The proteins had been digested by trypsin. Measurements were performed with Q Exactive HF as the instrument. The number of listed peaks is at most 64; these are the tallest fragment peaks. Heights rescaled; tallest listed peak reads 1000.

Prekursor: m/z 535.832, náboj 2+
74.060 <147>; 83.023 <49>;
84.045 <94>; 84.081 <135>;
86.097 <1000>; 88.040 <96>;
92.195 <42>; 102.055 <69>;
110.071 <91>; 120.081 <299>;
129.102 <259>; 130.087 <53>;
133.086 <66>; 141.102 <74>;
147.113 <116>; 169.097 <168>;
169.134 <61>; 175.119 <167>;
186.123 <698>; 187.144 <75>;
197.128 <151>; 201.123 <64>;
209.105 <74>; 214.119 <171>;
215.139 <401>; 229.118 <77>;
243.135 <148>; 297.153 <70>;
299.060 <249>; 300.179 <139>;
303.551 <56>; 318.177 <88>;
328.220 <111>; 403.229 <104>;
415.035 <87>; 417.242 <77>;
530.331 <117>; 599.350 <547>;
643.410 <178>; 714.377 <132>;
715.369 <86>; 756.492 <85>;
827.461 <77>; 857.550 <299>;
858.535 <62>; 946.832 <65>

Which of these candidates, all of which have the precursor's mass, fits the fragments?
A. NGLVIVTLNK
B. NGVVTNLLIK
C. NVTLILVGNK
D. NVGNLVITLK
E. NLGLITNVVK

Candidate C: NVTLILVGNK.

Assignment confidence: 99%
Labelled peaks: 147.113 [y1]; 318.177 [y3]; 417.242 [y4]; 530.331 [y5]; 643.410 [y6]; 756.492 [y7]; 857.550 [y8]; 214.119 [b2]; 129.102 [y1-H2O]; 130.087 [y1-NH3]; 297.153 [b3-H2O]; 186.123 [a2]; 74.060 [imm T]; 84.081 [imm K-NH3]; 86.097 [imm L/I]